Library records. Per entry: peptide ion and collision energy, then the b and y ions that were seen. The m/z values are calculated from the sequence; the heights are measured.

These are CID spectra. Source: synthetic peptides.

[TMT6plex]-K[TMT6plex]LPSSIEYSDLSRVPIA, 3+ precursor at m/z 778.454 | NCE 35
294.218 -> 80 "b1++"
300.192 -> 70 "y3+"
350.760 -> 130 "b2++"
399.260 -> 40 "y4+"
442.802 -> 180 "b4++"
486.318 -> 340 "b5++"
542.860 -> 160 "b6++"
555.361 -> 70 "y5+"
560.803 -> 30 "y10++"
587.428 -> 120 "b1+"
607.381 -> 999 "b7++"
625.325 -> 10 "y11++"
642.393 -> 170 "y6+"
681.867 -> 20 "y12++"
688.913 -> 410 "b8++"
700.512 -> 220 "b2+"
725.383 -> 100 "y13++"
732.429 -> 60 "b9++"
755.477 -> 689 "y7+"
768.899 -> 40 "y14++"
789.943 -> 669 "b10++"
797.565 -> 10 "b3+"
817.425 -> 20 "y15++"
846.485 -> 130 "b11++"
870.504 -> 110 "y8+"
873.967 -> 30 "y16++"
884.597 -> 20 "b4+"
890.001 -> 90 "b12++"
957.536 -> 200 "y9+"
971.629 -> 50 "b5+"
1017.585 -> 529 "b14++"
1066.112 -> 20 "b15++"
1084.713 -> 30 "b6+"
1120.600 -> 170 "y10+"
1122.654 -> 110 "b16++"
1213.756 -> 30 "b7+"
1249.642 -> 70 "y11+"
1362.726 -> 20 "y12+"
1633.843 -> 30 "y15+"

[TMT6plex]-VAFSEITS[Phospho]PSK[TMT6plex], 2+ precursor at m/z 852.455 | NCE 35
329.239 -> 50 "b1+"
376.276 -> 300 "y1+"
400.276 -> 80 "b2+"
463.308 -> 60 "y2+"
471.249 -> 10 "y6++"
547.344 -> 120 "b3+"
560.361 -> 999 "y3+"
579.286 -> 20 "y8++"
634.376 -> 60 "b4+"
652.820 -> 20 "y9++"
688.339 -> 50 "y10++"
727.359 -> 60 "y4+"
763.419 -> 220 "b5+"
828.407 -> 160 "y5+"
876.503 -> 250 "b6+"
941.491 -> 50 "y6+"
977.551 -> 80 "b7+"
1070.533 -> 20 "y7+"
1144.549 -> 20 "b8+"
1157.565 -> 50 "y8+"
1304.634 -> 30 "y9+"
1328.634 -> 60 "b10+"
1375.671 -> 30 "y10+"

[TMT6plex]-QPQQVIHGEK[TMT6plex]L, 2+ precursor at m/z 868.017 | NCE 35
358.229 -> 444 "b1+"
489.360 -> 222 "y2+"
576.851 -> 74 "y8++"
583.340 -> 74 "b3+"
618.402 -> 74 "y3+"
623.841 -> 74 "b9++"
675.424 -> 555 "y4+"
689.406 -> 814 "y10++"
711.399 -> 222 "b4+"
802.470 -> 444 "b10++"
810.467 -> 407 "b5+"
812.483 -> 740 "y5+"
923.551 -> 333 "b6+"
925.567 -> 370 "y6+"
1024.635 -> 148 "y7+"
1060.610 -> 259 "b7+"
1117.632 -> 37 "b8+"
1152.694 -> 74 "y8+"
1246.674 -> 185 "b9+"
1377.805 -> 999 "y10+"

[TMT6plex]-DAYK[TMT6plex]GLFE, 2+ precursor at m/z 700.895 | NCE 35
295.129 -> 20 "y2+"
345.197 -> 240 "b1+"
416.234 -> 100 "b2+"
468.781 -> 240 "b4++"
497.292 -> 330 "b5++"
528.800 -> 20 "y7++"
553.834 -> 999 "b6++"
579.298 -> 100 "b3+"
627.368 -> 979 "b7++"
822.492 -> 140 "y5+"
936.555 -> 20 "b4+"
985.556 -> 140 "y6+"
993.577 -> 20 "b5+"
1056.593 -> 370 "y7+"
1106.661 -> 40 "b6+"

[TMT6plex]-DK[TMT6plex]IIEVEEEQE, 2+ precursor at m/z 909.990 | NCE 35
276.119 -> 10 "y2+"
345.197 -> 100 "b1+"
529.337 -> 260 "b5++"
534.204 -> 10 "y4+"
578.871 -> 200 "b6++"
643.392 -> 400 "b7++"
663.247 -> 10 "y5+"
702.455 -> 50 "b2+"
707.913 -> 569 "b8++"
762.315 -> 30 "y6+"
772.435 -> 909 "b9++"
815.539 -> 130 "b3+"
836.464 -> 999 "b10++"
891.358 -> 40 "y7+"
928.623 -> 150 "b4+"
1004.442 -> 10 "y8+"
1057.666 -> 230 "b5+"
1156.734 -> 220 "b6+"
1285.777 -> 150 "b7+"
1414.819 -> 130 "b8+"
1474.784 -> 140 "y10+"
1543.862 -> 170 "b9+"

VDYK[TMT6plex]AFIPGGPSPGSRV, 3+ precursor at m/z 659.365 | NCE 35
301.666 -> 10 "y6++"
350.193 -> 20 "y7++"
378.704 -> 10 "y8++"
403.734 -> 10 "b5++"
418.241 -> 10 "y4+"
455.741 -> 749 "y10++"
477.268 -> 170 "b6++"
512.283 -> 110 "y11++"
515.294 -> 70 "y5+"
533.810 -> 789 "b7++"
582.337 -> 40 "b8++"
602.326 -> 50 "y6+"
610.847 -> 90 "b9++"
621.336 -> 60 "y13++"
639.358 -> 210 "b10++"
687.885 -> 20 "b11++"
699.378 -> 100 "y7+"
731.401 -> 60 "b12++"
735.424 -> 40 "b4+"
756.400 -> 50 "y8+"
799.964 -> 10 "y14++"
806.461 -> 30 "b5+"
808.438 -> 30 "b14++"
813.421 -> 60 "y9+"
851.954 -> 20 "b15++"
881.496 -> 20 "y15++"
910.474 -> 999 "y10+"
953.529 -> 80 "b6+"
1023.558 -> 70 "y11+"
1066.613 -> 390 "b7+"
1163.666 -> 10 "b8+"

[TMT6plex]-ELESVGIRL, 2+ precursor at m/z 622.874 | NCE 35
288.203 -> 30 "y2+"
359.213 -> 160 "b1+"
401.287 -> 10 "y3+"
458.309 -> 90 "y4+"
472.297 -> 80 "b2+"
557.377 -> 999 "y5+"
601.339 -> 450 "b3+"
644.409 -> 280 "y6+"
688.371 -> 120 "b4+"
773.452 -> 110 "y7+"
787.440 -> 90 "b5+"
844.461 -> 210 "b6+"
886.536 -> 190 "y8+"
957.545 -> 130 "b7+"

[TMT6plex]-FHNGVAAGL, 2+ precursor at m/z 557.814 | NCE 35
189.123 -> 30 "y2+"
260.160 -> 10 "y3+"
331.198 -> 50 "y4+"
343.185 -> 90 "b4++"
369.698 -> 40 "y8++"
392.719 -> 330 "b5++"
428.237 -> 999 "b6++"
463.756 -> 809 "b7++"
492.267 -> 509 "b8++"
514.298 -> 60 "b2+"
601.330 -> 10 "y7+"
628.340 -> 30 "b3+"
685.362 -> 20 "b4+"
784.430 -> 200 "b5+"
855.467 -> 60 "b6+"

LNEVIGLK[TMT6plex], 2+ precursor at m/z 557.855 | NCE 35
228.134 -> 60 "b2+"
330.236 -> 20 "y4++"
357.177 -> 110 "b3+"
376.276 -> 819 "y1+"
444.292 -> 220 "y6++"
456.245 -> 400 "b4+"
489.360 -> 250 "y2+"
501.313 -> 70 "y7++"
546.381 -> 999 "y3+"
569.329 -> 280 "b5+"
626.351 -> 120 "b6+"
659.465 -> 500 "y4+"
739.435 -> 310 "b7+"
758.534 -> 480 "y5+"
887.576 -> 40 "y6+"

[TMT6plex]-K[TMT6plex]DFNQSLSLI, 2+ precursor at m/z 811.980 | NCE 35
532.334 -> 60 "y5+"
546.316 -> 120 "b5++"
587.428 -> 30 "b1+"
589.832 -> 300 "b6++"
646.374 -> 380 "b7++"
689.890 -> 999 "b8++"
702.455 -> 150 "b2+"
746.432 -> 270 "b9++"
849.523 -> 20 "b3+"
921.504 -> 10 "y8+"
963.566 -> 40 "b4+"
1091.625 -> 40 "b5+"
1178.657 -> 30 "b6+"
1291.741 -> 20 "b7+"

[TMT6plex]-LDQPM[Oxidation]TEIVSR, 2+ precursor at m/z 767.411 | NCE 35
262.151 -> 10 "y2+"
343.254 -> 110 "b1+"
361.219 -> 30 "y3+"
458.281 -> 999 "b2+"
474.303 -> 190 "y4+"
474.745 -> 70 "y8++"
586.340 -> 280 "b3+"
603.346 -> 170 "y5+"
683.393 -> 10 "b4+"
704.394 -> 70 "y6+"
830.428 -> 40 "b5+"
851.429 -> 20 "y7+"
931.476 -> 50 "b6+"
948.482 -> 130 "y8+"
1060.518 -> 150 "b7+"
1076.541 -> 410 "y9+"
1173.602 -> 60 "b8+"
1191.567 -> 80 "y10+"
1272.671 -> 40 "b9+"
1359.703 -> 90 "b10+"